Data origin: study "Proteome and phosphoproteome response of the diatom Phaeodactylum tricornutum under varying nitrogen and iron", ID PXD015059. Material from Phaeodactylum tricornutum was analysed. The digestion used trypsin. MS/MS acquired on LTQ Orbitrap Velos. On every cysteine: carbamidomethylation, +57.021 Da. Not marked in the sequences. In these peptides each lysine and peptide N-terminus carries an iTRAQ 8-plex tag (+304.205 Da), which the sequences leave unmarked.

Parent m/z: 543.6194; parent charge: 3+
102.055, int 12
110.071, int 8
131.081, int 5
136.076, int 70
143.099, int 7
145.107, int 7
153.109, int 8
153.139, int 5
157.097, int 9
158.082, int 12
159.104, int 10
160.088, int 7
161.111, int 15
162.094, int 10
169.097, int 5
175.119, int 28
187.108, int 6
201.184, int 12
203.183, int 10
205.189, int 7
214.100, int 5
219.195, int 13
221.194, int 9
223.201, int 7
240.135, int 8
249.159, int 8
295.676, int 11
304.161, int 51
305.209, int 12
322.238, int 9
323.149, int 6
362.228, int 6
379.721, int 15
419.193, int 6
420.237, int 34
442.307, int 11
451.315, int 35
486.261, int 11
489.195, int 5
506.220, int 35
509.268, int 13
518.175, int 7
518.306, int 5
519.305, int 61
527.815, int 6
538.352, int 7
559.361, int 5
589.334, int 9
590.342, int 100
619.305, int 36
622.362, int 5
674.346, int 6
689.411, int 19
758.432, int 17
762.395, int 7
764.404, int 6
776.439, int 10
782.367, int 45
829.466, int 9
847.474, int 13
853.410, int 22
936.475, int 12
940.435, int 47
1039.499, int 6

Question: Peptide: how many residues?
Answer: Number of residues: 12.

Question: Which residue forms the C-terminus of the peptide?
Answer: R, arginine.

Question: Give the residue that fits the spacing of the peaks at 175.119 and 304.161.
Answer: Gap 129.042: glutamate (E), residue mass 129.043.

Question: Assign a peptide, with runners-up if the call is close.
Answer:
1) DVAVSAYISDER (very high, 99%)

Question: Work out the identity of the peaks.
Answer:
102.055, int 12 immonium E
110.071, int 8 none
131.081, int 5 none
136.076, int 70 immonium Y
143.099, int 7 none
145.107, int 7 none
153.109, int 8 none
153.139, int 5 none
157.097, int 9 none
158.082, int 12 none
159.104, int 10 none
160.088, int 7 none
161.111, int 15 none
162.094, int 10 none
169.097, int 5 int. VS-H2O
175.119, int 28 y1
187.108, int 6 int. VS
201.184, int 12 none
203.183, int 10 none
205.189, int 7 none
214.100, int 5 none
219.195, int 13 none
221.194, int 9 none
223.201, int 7 none
240.135, int 8 none
249.159, int 8 none
295.676, int 11 none
304.161, int 51 y2
305.209, int 12 none
322.238, int 9 none
323.149, int 6 none
362.228, int 6 none
379.721, int 15 none
419.193, int 6 y3
420.237, int 34 b1
442.307, int 11 none
451.315, int 35 none
486.261, int 11 none
489.195, int 5 y4-NH3
506.220, int 35 y4
509.268, int 13 none
518.175, int 7 none
518.306, int 5 none
519.305, int 61 b2
527.815, int 6 none
538.352, int 7 none
559.361, int 5 none
589.334, int 9 none
590.342, int 100 b3
619.305, int 36 y5
622.362, int 5 none
674.346, int 6 none
689.411, int 19 b4
758.432, int 17 b5-H2O
762.395, int 7 none
764.404, int 6 none
776.439, int 10 b5
782.367, int 45 y6
829.466, int 9 b6-H2O
847.474, int 13 b6
853.410, int 22 y7
936.475, int 12 none
940.435, int 47 y8
1039.499, int 6 y9

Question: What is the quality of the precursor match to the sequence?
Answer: Theoretical m/z = 543.6193, thus error = +0.2 ppm.

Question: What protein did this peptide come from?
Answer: Prolyl endopeptidase (PTTT1_LOCUS8870, A0A8J9S1I5), residues 290 to 301.

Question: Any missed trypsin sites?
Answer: No missed sites.